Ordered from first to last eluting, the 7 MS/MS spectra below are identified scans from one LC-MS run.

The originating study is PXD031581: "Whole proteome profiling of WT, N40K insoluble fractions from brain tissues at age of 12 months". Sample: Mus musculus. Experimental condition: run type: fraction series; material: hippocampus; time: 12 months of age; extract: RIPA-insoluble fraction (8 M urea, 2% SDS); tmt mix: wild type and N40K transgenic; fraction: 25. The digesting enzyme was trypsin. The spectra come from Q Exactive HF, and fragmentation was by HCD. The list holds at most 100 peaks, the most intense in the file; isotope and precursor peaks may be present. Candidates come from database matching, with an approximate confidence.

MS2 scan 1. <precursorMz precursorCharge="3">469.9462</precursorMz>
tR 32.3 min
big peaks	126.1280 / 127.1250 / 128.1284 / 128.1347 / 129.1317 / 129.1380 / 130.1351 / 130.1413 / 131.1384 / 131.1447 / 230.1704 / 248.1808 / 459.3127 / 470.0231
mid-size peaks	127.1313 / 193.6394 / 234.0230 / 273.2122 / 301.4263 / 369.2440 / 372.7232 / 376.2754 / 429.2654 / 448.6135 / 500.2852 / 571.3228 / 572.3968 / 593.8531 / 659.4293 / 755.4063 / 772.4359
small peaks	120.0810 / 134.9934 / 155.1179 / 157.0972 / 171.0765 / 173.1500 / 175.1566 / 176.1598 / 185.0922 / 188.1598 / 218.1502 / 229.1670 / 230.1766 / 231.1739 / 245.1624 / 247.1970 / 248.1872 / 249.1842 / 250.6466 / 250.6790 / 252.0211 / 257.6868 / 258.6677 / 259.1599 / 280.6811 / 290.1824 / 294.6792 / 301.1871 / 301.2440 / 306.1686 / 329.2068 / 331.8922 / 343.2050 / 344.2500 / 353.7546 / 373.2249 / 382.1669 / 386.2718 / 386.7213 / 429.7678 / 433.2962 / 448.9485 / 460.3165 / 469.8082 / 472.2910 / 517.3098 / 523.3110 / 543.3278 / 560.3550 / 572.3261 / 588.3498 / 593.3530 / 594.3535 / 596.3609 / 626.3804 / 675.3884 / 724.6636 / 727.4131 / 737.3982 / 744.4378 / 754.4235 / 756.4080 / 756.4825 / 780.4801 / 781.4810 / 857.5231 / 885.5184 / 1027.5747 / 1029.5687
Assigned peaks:
mz,ion
376.2754,y1
523.3110,y2
386.2718,b1
193.6394,b1++
517.3098,b2
259.1599,b2++
588.3498,b3
294.6792,b3++
343.2050,b4++
772.4359,b5
386.7213,b5++
885.5184,b6
459.3127,y2-CH4SO
572.3968,y3-CH4SO
659.4293,y4-CH4SO
756.4825,y5-CH4SO
500.2852,b2-NH3
250.6466,b2-NH3++
571.3228,b3-NH3
754.4235,b5-H2O
755.4063,b5-NH3
560.3550,a3
744.4378,a5
857.5231,a6
448.6135,p-CH4SO+++
230.1704,whole tag
126.1280,tag reporter
127.1250,tag reporter
127.1313,tag reporter
128.1284,tag reporter
128.1347,tag reporter
129.1317,tag reporter
129.1380,tag reporter
130.1351,tag reporter
130.1413,tag reporter
131.1384,tag reporter
131.1447,tag reporter
231.1739,whole tag isotope
448.9485,p-CH4SO+++ isotope
460.3165,y2-CH4SO isotope
572.3261,b3-NH3 isotope
756.4080,b5-NH3 isotope
Possible identities:
1. (+229.16)-RMAPSIM(+15.99)K(+229.16) (prob. 99%)
Molecular formula: C55[13C]8H112N14[15N]2O15S2 | Precursor error: +1.7 ppm | Bond coverage: 7 of 7

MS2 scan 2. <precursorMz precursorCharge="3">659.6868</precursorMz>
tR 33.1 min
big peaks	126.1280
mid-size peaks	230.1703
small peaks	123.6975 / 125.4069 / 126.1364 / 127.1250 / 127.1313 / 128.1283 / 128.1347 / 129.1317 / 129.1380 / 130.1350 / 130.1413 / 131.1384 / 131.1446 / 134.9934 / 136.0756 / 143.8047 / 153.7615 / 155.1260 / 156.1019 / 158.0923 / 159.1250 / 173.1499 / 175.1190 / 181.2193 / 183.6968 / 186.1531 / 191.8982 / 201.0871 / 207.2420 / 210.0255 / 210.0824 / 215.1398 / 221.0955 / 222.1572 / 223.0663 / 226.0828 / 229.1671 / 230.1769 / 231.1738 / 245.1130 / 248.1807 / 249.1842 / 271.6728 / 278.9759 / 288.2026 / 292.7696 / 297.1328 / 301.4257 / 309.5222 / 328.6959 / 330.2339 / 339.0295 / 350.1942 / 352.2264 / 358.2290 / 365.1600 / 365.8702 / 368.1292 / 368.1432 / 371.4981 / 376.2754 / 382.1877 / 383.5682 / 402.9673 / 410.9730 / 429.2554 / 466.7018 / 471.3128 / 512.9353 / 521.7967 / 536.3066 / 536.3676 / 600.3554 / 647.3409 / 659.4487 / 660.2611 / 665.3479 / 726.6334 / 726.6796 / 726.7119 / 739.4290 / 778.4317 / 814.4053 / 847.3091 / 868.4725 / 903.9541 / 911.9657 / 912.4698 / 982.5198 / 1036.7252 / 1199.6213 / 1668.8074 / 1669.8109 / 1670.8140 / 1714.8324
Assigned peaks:
mz,ion
376.2754,y1
536.3066,y2
665.3479,y3
778.4317,y4
358.2290,b1
471.3128,b2
600.3554,b3
1199.6213,b8
647.3409,y3-H2O
739.4290,b4-NH3
868.4725,b5-NH3
982.5198,b6-NH3
330.2339,a1
230.1703,whole tag
126.1280,tag reporter
126.1364,tag reporter
127.1250,tag reporter
127.1313,tag reporter
128.1283,tag reporter
128.1347,tag reporter
129.1317,tag reporter
129.1380,tag reporter
130.1350,tag reporter
130.1413,tag reporter
131.1384,tag reporter
131.1446,tag reporter
231.1738,whole tag isotope
Possible identities:
1. (+229.16)-QLERENAELEC(+57.02)K(+229.16) (prob. 99%)
Molecular formula: C77[13C]8H143N21[15N]2O28S | Precursor error: -0.9 ppm | Bond coverage: 7 of 11

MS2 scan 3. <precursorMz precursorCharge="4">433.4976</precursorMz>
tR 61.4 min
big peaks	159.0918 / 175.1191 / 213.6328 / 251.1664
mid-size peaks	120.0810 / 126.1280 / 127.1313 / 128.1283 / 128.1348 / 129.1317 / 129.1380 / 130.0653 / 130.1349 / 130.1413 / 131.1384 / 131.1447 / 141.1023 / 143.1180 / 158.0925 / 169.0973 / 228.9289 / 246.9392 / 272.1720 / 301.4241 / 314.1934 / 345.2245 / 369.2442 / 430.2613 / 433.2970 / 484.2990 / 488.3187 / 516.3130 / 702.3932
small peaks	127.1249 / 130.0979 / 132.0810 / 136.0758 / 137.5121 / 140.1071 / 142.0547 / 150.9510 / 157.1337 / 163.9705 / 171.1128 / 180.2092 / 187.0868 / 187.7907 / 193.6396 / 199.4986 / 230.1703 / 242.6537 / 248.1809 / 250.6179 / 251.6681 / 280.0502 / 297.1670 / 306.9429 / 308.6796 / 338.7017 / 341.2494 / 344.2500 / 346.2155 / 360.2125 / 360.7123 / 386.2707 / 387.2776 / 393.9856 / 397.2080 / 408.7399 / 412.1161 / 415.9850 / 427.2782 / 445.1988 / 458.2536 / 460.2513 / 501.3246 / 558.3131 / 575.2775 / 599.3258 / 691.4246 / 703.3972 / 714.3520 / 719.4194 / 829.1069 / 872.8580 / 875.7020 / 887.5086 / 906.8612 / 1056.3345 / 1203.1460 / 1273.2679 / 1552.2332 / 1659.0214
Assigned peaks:
mz,ion
175.1191,y1
501.3246,y4
251.1664,y4++
308.6796,y5++
458.2536,y8++
386.2707,b1
193.6396,b1++
719.4194,b3
360.2125,b3++
408.7399,b4++
887.5086,b5
558.3131,b7++
158.0925,y1-NH3
314.1934,y2-NH3
427.2782,y3-NH3
484.2990,y4-NH3
242.6537,y4-NH3++
599.3258,y5-NH3
714.3520,y6-NH3
516.3130,b2-NH3
702.3932,b3-NH3
691.4246,a3
141.1023,int PA-CO
143.1180,int GL-CO
169.0973,int PA
171.1128,int GL
397.2080,int PAID
120.0810,immonium F
159.0918,immonium W
230.1703,whole tag
126.1280,tag reporter
127.1249,tag reporter
127.1313,tag reporter
128.1283,tag reporter
128.1348,tag reporter
129.1317,tag reporter
129.1380,tag reporter
130.1349,tag reporter
130.1413,tag reporter
131.1384,tag reporter
131.1447,tag reporter
251.6681,y4++ isotope
360.7123,b3++ isotope
703.3972,b3-NH3 isotope
Possible identities:
1. (+229.16)-RFWPAIDDGLRR (prob. 99%)
Molecular formula: C76[13C]4H124N23[15N]O19 | Precursor error: +2.0 ppm | Bond coverage: 7 of 11

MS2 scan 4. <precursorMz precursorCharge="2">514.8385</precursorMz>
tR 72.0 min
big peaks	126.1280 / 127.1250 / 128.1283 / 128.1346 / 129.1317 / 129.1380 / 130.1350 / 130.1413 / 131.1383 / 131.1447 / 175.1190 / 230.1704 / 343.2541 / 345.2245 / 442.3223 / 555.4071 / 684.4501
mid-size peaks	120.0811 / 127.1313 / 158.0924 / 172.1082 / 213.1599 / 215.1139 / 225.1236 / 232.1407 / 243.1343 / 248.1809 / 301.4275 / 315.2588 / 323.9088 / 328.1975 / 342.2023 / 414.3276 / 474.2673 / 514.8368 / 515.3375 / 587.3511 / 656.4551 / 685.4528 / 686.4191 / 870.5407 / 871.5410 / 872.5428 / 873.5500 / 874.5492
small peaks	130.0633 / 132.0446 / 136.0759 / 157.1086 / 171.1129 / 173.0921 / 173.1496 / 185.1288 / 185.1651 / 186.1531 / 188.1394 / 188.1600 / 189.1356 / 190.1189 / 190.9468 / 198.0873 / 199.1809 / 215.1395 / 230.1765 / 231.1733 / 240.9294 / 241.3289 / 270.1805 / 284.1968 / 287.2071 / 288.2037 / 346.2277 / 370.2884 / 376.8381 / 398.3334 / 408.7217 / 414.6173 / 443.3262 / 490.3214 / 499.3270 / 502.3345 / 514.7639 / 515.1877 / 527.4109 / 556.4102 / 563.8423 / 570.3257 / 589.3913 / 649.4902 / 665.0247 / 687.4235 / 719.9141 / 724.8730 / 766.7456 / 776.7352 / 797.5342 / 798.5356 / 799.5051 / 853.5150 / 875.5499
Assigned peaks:
mz,ion
175.1190,y1
232.1407,y2
345.2245,y3
474.2673,y4
587.3511,y5
686.4191,y6
343.2541,b1
442.3223,b2
555.4071,b3
684.4501,b4
797.5342,b5
157.1086,y1-H2O
158.0924,y1-NH3
215.1139,y2-NH3
328.1975,y3-NH3
570.3257,y5-NH3
315.2588,a1
414.3276,a2
527.4109,a3
656.4551,a4
514.8368,p++
171.1129,int LG
185.1651,int VL-CO
213.1599,int VL
215.1395,int LE-CO
225.1236,int LE-H2O
243.1343,int LE
342.2023,int VLE
230.1704,whole tag
126.1280,tag reporter
127.1250,tag reporter
127.1313,tag reporter
128.1283,tag reporter
128.1346,tag reporter
129.1317,tag reporter
129.1380,tag reporter
130.1350,tag reporter
130.1413,tag reporter
131.1383,tag reporter
131.1447,tag reporter
231.1733,whole tag isotope
346.2277,y3 isotope
443.3262,b2 isotope
515.3375,p++ isotope
556.4102,b3 isotope
685.4528,b4 isotope
687.4235,y6 isotope
798.5356,b5 isotope
Possible identities:
1. (+229.16)-LVLELGR (prob. 85%)
2. (+229.16)-IVLEIGR (prob. 15%)
The I/L forms fit the peaks equally well.
Molecular formula: C44[13C]4H86N11[15N]O12 | Precursor error: +3.1 ppm | Bond coverage: 6 of 6

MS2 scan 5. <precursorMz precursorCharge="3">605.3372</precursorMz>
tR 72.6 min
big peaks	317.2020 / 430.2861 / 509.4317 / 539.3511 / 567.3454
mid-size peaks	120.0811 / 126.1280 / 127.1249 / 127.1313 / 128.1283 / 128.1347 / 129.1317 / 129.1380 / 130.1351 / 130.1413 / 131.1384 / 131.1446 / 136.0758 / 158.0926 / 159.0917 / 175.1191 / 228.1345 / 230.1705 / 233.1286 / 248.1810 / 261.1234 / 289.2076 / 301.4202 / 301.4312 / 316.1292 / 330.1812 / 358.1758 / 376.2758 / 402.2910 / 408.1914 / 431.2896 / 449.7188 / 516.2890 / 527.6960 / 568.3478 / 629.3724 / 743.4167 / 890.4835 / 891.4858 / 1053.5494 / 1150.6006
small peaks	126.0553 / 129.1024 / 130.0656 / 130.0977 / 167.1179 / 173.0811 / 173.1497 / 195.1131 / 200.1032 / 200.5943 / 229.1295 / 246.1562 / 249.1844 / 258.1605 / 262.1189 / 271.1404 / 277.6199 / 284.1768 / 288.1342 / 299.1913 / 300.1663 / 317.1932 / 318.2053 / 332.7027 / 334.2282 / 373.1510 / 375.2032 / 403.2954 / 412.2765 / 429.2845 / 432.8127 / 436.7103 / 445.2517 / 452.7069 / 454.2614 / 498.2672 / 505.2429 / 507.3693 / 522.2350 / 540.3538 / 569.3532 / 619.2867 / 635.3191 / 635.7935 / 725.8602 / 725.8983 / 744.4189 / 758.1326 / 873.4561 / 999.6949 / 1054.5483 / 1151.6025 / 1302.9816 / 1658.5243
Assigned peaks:
mz,ion
175.1191,y1
246.1562,y2
317.1932,y3
445.2517,y4
516.2890,y5
629.3724,y6
743.4167,y7
890.4835,y8
1053.5494,y9
1150.6006,y10
317.2020,b1
430.2861,b2
567.3454,b3
284.1768,b3++
332.7027,b4++
158.0926,y1-NH3
229.1295,y2-NH3
300.1663,y3-NH3
873.4561,y8-NH3
412.2765,b2-H2O
289.2076,a1
402.2910,a2
539.3511,a3
167.1179,int PP-CO
195.1131,int PP
200.1032,int AQ
228.1345,int NL
233.1286,int PY-CO
261.1234,int PY
262.1189,int FN
271.1404,int AQA
358.1758,int PPY
375.2032,int FNL
408.1914,int PYF
505.2429,int PPYF
522.2350,int PYFN
619.2867,int PPYFN
635.3191,int PYFNL
120.0811,immonium F
136.0758,immonium Y
230.1705,whole tag
126.1280,tag reporter
127.1249,tag reporter
127.1313,tag reporter
128.1283,tag reporter
128.1347,tag reporter
129.1317,tag reporter
129.1380,tag reporter
130.1351,tag reporter
130.1413,tag reporter
131.1384,tag reporter
131.1446,tag reporter
318.2053,b1 isotope
403.2954,a2 isotope
431.2896,b2 isotope
540.3538,a3 isotope
568.3478,b3 isotope
569.3532,b3 2nd isotope
744.4189,y7 isotope
891.4858,y8 isotope
1054.5483,y9 isotope
1151.6025,y10 isotope
Possible identities:
1. (+229.16)-SLHPPYFNLAQAAR (prob. 99%)
Molecular formula: C81[13C]4H129N22[15N]O21 | Precursor error: +3.3 ppm | Bond coverage: 13 of 13

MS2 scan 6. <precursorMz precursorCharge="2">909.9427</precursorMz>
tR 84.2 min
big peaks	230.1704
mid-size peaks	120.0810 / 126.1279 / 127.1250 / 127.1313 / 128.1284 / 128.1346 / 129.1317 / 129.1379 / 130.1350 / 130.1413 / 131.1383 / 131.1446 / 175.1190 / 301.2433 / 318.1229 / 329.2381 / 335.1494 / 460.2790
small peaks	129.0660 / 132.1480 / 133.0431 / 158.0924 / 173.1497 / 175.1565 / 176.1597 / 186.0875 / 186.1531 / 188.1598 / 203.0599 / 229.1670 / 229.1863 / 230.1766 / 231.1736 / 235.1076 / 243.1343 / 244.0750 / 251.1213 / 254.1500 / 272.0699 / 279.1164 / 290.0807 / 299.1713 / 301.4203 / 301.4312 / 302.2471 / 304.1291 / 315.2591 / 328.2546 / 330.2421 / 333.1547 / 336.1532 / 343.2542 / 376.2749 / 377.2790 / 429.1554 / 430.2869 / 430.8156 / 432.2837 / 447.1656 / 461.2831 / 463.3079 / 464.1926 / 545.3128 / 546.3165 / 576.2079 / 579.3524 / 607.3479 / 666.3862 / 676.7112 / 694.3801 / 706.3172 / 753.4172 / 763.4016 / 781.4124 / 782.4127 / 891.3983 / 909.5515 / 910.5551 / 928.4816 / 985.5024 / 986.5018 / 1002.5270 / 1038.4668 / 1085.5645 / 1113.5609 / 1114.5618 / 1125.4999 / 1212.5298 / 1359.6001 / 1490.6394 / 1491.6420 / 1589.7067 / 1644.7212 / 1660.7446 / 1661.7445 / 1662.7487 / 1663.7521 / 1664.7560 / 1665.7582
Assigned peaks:
mz,ion
175.1190,y1
335.1494,y2
464.1926,y3
706.3172,y5
891.3983,y7
1038.4668,y8
1125.4999,y9
1212.5298,y10
1359.6001,y11
1490.6394,y12
329.2381,b1
460.2790,b2
607.3479,b3
694.3801,b4
781.4124,b5
928.4816,b6
985.5024,b7
1113.5609,b8
158.0924,y1-NH3
318.1229,y2-NH3
447.1656,y3-NH3
576.2079,y4-NH3
763.4016,b5-H2O
301.2433,a1
432.2837,a2
579.3524,a3
666.3862,a4
753.4172,a5
1085.5645,a8
186.0875,int GQ
235.1076,int FS
243.1343,int IE
251.1213,int MF-CO
272.0699,int EC(+57.02)-H2O
279.1164,int MF
290.0807,int EC(+57.02)
299.1713,int GQI
333.1547,int FGQ
120.0810,immonium F
133.0431,immonium C(cam)
230.1704,whole tag
126.1279,tag reporter
127.1250,tag reporter
127.1313,tag reporter
128.1284,tag reporter
128.1346,tag reporter
129.1317,tag reporter
129.1379,tag reporter
130.1350,tag reporter
130.1413,tag reporter
131.1383,tag reporter
131.1446,tag reporter
132.1480,tag reporter isotope
231.1736,whole tag isotope
302.2471,a1 isotope
330.2421,b1 isotope
336.1532,y2 isotope
461.2831,b2 isotope
782.4127,b5 isotope
986.5018,b7 isotope
1114.5618,b8 isotope
1491.6420,y12 isotope
Possible identities:
1. (+229.16)-VMFSSFGQIEEC(+57.02)R (prob. 99%)
Molecular formula: C76[13C]4H124N19[15N]O24S2 | Precursor error: +3.6 ppm | Bond coverage: 11 of 12

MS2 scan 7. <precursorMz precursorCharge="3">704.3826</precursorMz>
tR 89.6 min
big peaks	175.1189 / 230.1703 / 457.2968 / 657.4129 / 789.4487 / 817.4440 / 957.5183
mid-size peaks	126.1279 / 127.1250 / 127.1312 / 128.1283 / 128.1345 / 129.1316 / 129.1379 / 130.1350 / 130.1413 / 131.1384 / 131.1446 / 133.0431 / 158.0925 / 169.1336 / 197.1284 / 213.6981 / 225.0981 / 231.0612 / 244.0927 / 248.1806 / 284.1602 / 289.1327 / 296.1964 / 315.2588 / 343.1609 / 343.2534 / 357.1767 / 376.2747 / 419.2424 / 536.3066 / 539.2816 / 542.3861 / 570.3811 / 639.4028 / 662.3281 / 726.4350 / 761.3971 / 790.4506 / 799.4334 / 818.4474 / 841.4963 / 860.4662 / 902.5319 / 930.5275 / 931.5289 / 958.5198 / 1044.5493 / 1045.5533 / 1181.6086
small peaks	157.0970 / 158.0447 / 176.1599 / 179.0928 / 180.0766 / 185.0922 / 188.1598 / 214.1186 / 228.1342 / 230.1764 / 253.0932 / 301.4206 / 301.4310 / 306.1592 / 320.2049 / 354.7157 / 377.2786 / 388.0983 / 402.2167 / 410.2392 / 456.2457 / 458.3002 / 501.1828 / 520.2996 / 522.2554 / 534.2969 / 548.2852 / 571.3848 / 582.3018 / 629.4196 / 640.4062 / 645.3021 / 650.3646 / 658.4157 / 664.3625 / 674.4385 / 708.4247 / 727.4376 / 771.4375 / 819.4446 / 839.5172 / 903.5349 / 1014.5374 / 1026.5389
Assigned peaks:
mz,ion
175.1189,y1
306.1592,y2
419.2424,y3
548.2852,y4
662.3281,y5
761.3971,y6
860.4662,y7
957.5183,y8
1044.5493,y9
1181.6086,y10
343.2534,b1
457.2968,b2
570.3811,b3
657.4129,b4
817.4440,b5
930.5275,b6
534.2969,b7++
158.0925,y1-NH3
289.1327,y2-NH3
402.2167,y3-NH3
645.3021,y5-NH3
1026.5389,y9-H2O
582.3018,y10-H2O++
639.4028,b4-H2O
799.4334,b5-H2O
315.2588,a1
542.3861,a3
629.4196,a4
789.4487,a5
902.5319,a6
157.0970,int SP-CO
169.1336,int PV-CO
185.0922,int SP
197.1284,int PV
214.1186,int VN
225.0981,int HS
228.1342,int NL
244.0927,int NE
284.1602,int SPV
296.1964,int PVV
343.1609,int VNE
357.1767,int NEL
410.2392,int PVVN
456.2457,int VNEL
539.2816,int PVVNE
133.0431,immonium C(cam)
230.1703,whole tag
126.1279,tag reporter
127.1250,tag reporter
127.1312,tag reporter
128.1283,tag reporter
128.1345,tag reporter
129.1316,tag reporter
129.1379,tag reporter
130.1350,tag reporter
130.1413,tag reporter
131.1384,tag reporter
131.1446,tag reporter
458.3002,b2 isotope
571.3848,b3 isotope
640.4062,b4-H2O isotope
658.4157,b4 isotope
790.4506,a5 isotope
818.4474,b5 isotope
819.4446,b5 2nd isotope
903.5349,a6 isotope
931.5289,b6 isotope
958.5198,y8 isotope
1045.5533,y9 isotope
Possible identities:
1. (+229.16)-LNLSC(+57.02)IHSPVVNELMR (prob. 99%)
Molecular formula: C88[13C]4H156N25[15N]O26S2 | Precursor error: +1.4 ppm | Bond coverage: 15 of 15